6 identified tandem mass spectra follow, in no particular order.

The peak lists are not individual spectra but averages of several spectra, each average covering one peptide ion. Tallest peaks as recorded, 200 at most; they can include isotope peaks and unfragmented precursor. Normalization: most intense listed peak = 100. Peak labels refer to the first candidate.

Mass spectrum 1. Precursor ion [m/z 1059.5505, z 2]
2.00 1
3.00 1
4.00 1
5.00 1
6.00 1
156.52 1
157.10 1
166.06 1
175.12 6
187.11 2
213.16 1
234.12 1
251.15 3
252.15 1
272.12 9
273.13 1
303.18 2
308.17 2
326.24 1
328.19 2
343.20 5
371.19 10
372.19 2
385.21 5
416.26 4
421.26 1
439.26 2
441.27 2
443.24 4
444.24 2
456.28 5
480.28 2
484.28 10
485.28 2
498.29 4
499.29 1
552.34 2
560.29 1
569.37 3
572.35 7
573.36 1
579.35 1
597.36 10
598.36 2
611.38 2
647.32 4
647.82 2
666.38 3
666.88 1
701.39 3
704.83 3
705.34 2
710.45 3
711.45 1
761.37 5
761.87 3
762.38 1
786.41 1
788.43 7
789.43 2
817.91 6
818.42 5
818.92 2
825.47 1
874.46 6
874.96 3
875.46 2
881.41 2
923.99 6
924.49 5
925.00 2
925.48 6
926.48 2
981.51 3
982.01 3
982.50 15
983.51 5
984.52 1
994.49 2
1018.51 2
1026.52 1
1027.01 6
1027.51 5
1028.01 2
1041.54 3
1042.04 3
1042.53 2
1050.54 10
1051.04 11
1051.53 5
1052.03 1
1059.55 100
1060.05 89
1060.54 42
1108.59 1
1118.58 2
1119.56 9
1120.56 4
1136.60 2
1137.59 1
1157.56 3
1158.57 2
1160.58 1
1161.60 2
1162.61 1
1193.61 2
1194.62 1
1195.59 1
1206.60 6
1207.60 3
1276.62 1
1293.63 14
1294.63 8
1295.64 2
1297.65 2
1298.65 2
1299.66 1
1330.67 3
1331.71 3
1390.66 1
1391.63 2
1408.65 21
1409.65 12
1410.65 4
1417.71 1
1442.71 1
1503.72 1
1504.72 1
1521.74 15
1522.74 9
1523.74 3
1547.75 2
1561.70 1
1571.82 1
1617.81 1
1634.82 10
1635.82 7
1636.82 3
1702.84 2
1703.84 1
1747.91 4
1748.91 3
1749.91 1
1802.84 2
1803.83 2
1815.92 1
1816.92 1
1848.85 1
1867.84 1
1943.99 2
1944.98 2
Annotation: 175.12 y1 +R, 303.18 y2 +Q, 416.26 y3 +L, 572.35 y5 +GV, 701.39 y6 +E, 788.43 y7 +S, 925.48 y8 +H, 982.50 y9 +G, 1119.56 y10 +H, 560.29 y10++, 1206.60 y11 +S, 1293.63 y12 +S, 647.32 y12++, 1408.65 y13 +D, 704.83 y13++, 1521.74 y14 +I, 761.37 y14++, 1634.82 y15 +L, 817.91 y15++, 1747.91 y16 +L, 874.46 y16++, 923.99 y17++ +V, 981.51 y18++ +D, 157.10 b2 +GV, 272.12 b3 +D, 371.19 b4 +V, 484.28 b5 +L, 597.36 b6 +L, 710.45 b7 +I, 825.47 b8 +D, 1136.60 b11 +SSH, 1193.61 b12 +G, 1330.67 b13 +H, 1417.71 b14 +S, 1702.84 b17 +EGV, 1815.92 b18 +L, 1943.99 b19 +Q, 1390.66 y13-H2O, 1391.63 y13-NH3, 1503.72 y14-H2O, 1617.81 y15-NH3, 579.35 b6-H2O, 1118.58 b11-H2O, 343.20 a4, 456.28 a5, 569.37 a6, 1108.59 a11, 1050.54 precursor-H2O++, 1059.55 precursor++, 213.16 int VL, 326.24 int VLL, 328.19 int DVL, 441.27 int DVLL, 273.13 b3 isotope, 372.19 b4 isotope, 485.28 b5 isotope, 573.36 y5 isotope, 598.36 b6 isotope, 647.82 y12++ isotope, 705.34 y13++ isotope, 711.45 b7 isotope, 761.87 y14++ isotope, 762.38 y14++ 2nd isotope, 789.43 y7 isotope, 818.42 y15++ isotope, 818.92 y15++ 2nd isotope, 874.96 y16++ isotope, 875.46 y16++ 2nd isotope, 924.49 y17++ isotope, 925.00 y17++ 2nd isotope, 926.48 y8 isotope, 982.01 y18++ isotope, 983.51 y9 isotope, 984.52 y9 2nd isotope, 1051.04 precursor-H2O++ isotope, 1051.53 precursor-H2O++ 2nd isotope, 1052.03 precursor-H2O++ 3rd isotope, 1060.05 precursor++ isotope, 1060.54 precursor++ 2nd isotope, 1120.56 y10 isotope, 1137.59 b11 isotope, 1194.62 b12 isotope, 1207.60 y11 isotope, 1294.63 y12 isotope, 1295.64 y12 2nd isotope, 1409.65 y13 isotope, 1410.65 y13 2nd isotope, 1504.72 y14-H2O isotope, 1522.74 y14 isotope, 1523.74 y14 2nd isotope, 1635.82 y15 isotope, 1636.82 y15 2nd isotope, 1703.84 b17 isotope, 1748.91 y16 isotope, 1749.91 y16 2nd isotope, 1816.92 b18 isotope, 1944.98 b19 isotope
Matches:
1. GVDVLLIDSSHGHSEGVLQR, 0.99
Formula: C90H148N28O31

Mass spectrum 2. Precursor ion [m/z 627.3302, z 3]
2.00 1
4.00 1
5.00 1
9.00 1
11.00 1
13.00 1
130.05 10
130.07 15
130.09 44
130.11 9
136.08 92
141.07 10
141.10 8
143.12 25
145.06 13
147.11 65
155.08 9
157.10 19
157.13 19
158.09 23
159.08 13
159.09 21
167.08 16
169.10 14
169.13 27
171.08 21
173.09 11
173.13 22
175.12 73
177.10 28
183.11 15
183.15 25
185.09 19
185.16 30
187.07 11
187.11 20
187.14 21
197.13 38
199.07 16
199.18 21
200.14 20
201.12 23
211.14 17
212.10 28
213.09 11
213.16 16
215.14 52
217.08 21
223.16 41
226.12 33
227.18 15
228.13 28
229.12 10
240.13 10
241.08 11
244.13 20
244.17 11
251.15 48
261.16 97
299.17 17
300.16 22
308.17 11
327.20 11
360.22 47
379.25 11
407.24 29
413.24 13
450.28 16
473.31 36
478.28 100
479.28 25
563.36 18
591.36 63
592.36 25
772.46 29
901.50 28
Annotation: 147.11 y1 +K, 261.16 y2 +N, 360.22 y3 +V, 473.31 y4 +L, 772.46 y7 +DAL, 901.50 y8 +E, 251.15 b2 +HI, 308.17 b3 +G, 407.24 b4 +V, 478.28 b5 +A, 591.36 b6 +I, 130.09 y1-NH3, 244.13 y2-NH3, 223.16 a2, 379.25 a4, 450.28 a5, 563.36 a6, 228.13 int GVA, 300.16 int DAL, 327.20 int LVN, 413.24 int DALL, 479.28 b5 isotope, 592.36 b6 isotope
Matches:
1. HIGVAISGN(deam)EEDALLVNK, 0.99
Formula: C81H134N22O29

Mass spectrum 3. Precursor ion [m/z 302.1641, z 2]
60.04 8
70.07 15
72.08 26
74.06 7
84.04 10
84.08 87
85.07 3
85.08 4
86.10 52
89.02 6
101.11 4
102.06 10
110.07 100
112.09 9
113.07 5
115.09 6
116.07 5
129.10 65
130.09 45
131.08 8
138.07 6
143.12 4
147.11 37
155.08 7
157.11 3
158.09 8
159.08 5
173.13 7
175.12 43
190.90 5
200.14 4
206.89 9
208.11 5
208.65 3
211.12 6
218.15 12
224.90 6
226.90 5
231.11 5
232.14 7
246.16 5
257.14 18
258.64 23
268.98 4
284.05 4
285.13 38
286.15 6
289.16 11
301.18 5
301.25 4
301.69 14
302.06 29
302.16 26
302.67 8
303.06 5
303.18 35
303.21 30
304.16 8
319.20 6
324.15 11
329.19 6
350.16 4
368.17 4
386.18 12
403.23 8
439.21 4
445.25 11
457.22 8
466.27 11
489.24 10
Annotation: 175.12 y1 +R, 232.14 y2 +G, 289.16 y3 +G, 445.25 y5 +GV, 159.08 b2 +GT, 157.11 y1-H2O, 158.09 y1-NH3, 131.08 a2, 302.16 precursor++, 72.08 imm V, 74.06 imm T, 112.09 imm R-NH3, 302.67 precursor++ isotope
Matches:
1. GTGVGGR, 0.90
Formula: C23H42N10O9

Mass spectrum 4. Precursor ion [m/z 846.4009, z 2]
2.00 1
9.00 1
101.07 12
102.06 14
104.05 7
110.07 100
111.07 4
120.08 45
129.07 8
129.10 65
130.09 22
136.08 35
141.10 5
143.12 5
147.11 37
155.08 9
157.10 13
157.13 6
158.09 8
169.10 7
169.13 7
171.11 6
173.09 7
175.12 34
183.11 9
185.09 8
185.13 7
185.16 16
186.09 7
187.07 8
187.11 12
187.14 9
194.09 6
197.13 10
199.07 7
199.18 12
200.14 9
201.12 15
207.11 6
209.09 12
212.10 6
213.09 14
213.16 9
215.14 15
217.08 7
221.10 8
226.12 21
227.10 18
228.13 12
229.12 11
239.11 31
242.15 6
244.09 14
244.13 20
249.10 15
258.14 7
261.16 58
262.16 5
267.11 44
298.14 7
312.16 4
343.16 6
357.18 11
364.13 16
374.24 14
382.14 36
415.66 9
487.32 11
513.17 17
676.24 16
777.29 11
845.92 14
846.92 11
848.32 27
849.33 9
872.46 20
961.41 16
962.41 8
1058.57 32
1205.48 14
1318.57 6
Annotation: 147.11 y1 +K, 261.16 y2 +N, 374.24 y3 +I, 487.32 y4 +L, 267.11 b2 +HE, 382.14 b3 +D, 513.17 b4 +M, 676.24 b5 +Y, 777.29 b6 +T, 848.32 b7 +A, 961.41 b8 +I, 1205.48 b10 +N(deam)E, 1318.57 b11 +L, 129.10 y1-H2O, 130.09 y1-NH3, 244.13 y2-NH3, 249.10 b2-H2O, 364.13 b3-H2O, 415.66 b7-H2O++, 239.11 a2, 155.08 int TA-H2O, 157.13 int AI-CO, 173.09 int TA, 185.13 int AI, 200.14 int IN-CO, 201.12 int IN(deam)-CO, 228.13 int IN, 229.12 int IN(deam), 102.06 imm E, 104.05 imm M, 110.07 imm H, 136.08 imm Y, 111.07 imm H isotope, 262.16 y2 isotope, 849.33 b7 isotope, 962.41 b8 isotope
Matches:
1. HEDMYTAIN(deam)ELINK, 0.99
Formula: C73H114N18O26S

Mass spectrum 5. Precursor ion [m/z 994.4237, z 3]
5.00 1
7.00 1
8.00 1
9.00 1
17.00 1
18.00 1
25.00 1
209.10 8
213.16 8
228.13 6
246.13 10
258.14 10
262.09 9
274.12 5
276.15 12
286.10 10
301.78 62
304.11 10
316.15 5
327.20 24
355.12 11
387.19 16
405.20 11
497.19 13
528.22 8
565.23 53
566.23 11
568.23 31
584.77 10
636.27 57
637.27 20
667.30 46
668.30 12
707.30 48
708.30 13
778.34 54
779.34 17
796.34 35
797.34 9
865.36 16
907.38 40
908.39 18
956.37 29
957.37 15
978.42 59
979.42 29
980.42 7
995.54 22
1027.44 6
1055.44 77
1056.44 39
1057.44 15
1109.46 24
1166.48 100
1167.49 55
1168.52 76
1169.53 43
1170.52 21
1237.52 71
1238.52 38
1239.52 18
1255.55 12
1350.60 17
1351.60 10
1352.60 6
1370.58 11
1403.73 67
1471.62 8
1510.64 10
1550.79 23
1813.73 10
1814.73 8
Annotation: 276.15 y2 +EK, 405.20 y3 +E, 565.23 y4 +C(cam), 636.27 y5 +A, 707.30 y6 +A, 778.34 y7 +A, 907.38 y8 +E, 978.42 y9 +A, 1109.46 y10 +M, 1166.48 y11 +G, 1237.52 y12 +A, 1350.60 y13 +I, 1510.64 y14 +C(cam), 1813.73 y17 +SDT, 209.10 b2 +HA, 497.19 b5 +C(cam)GA, 568.23 b6 +A, 667.30 b7 +V, 796.34 b8 +E, 956.37 b9 +C(cam), 1055.44 b10 +V, 528.22 b10++, 1168.52 b11 +I, 584.77 b11++, 1255.55 b12 +S, 1370.58 b13 +D, 1471.62 b14 +T, 258.14 y2-H2O, 387.19 y3-H2O, 1027.44 a10, 213.16 int VI, 246.13 int C(cam)I-CO, 262.09 int TC(cam), 274.12 int C(cam)I, 286.10 int SDT-H2O, 304.11 int SDT, 316.15 int ISD, 566.23 y4 isotope, 637.27 y5 isotope, 668.30 b7 isotope, 708.30 y6 isotope, 779.34 y7 isotope, 797.34 b8 isotope, 908.39 y8 isotope, 957.37 b9 isotope, 979.42 y9 isotope, 980.42 y9 2nd isotope, 1056.44 b10 isotope, 1057.44 b10 2nd isotope, 1167.49 y11 isotope, 1169.53 b11 isotope, 1170.52 b11 2nd isotope, 1238.52 y12 isotope, 1239.52 y12 2nd isotope, 1351.60 y13 isotope, 1352.60 y13 2nd isotope, 1814.73 y17 isotope
Matches:
1. HAC(cam)GAAVEC(cam)VISDTC(cam)IAGMAEAAAC(cam)EEK, 0.99
Formula: C118H193N35O45S5

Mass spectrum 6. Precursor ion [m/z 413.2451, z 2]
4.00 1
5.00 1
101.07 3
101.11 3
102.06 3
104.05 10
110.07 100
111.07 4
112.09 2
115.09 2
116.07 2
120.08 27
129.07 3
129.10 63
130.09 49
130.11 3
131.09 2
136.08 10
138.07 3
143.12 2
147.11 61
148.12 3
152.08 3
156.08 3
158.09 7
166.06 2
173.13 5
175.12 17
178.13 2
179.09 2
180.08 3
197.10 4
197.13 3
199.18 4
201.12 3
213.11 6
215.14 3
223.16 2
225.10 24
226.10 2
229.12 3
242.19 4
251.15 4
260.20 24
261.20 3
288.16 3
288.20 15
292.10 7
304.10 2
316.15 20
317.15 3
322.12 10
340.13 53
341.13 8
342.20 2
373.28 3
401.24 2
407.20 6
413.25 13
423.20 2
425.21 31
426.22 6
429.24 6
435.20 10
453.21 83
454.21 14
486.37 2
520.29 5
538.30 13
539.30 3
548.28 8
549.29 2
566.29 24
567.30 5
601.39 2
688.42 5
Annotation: 147.11 y1 +K, 260.20 y2 +L, 373.28 y3 +I, 486.37 y4 +I, 601.39 y5 +D, 688.42 y6 +S, 225.10 b2 +HS, 340.13 b3 +D, 453.21 b4 +I, 566.29 b5 +I, 129.10 y1-H2O, 130.09 y1-NH3, 242.19 y2-H2O, 322.12 b3-H2O, 435.20 b4-H2O, 548.28 b5-H2O, 197.10 a2, 425.21 a4, 538.30 a5, 413.25 precursor++, 201.12 int DI-CO, 229.12 int DI, 316.15 int SDI, 342.20 int DII, 429.24 int SDII, 101.11 imm K, 110.07 imm H, 111.07 imm H isotope, 130.11 y1-H2O isotope, 131.09 y1-NH3 isotope, 148.12 y1 isotope, 226.10 b2 isotope, 261.20 y2 isotope, 317.15 int SDI isotope, 341.13 b3 isotope, 426.22 a4 isotope, 454.21 b4 isotope, 539.30 a5 isotope, 549.29 b5-H2O isotope, 567.30 b5 isotope
Matches:
1. HSDIILK, 0.99
Formula: C37H64N10O11

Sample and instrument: The sample originates from Escherichia coli. Note that fragmentation was by HCD.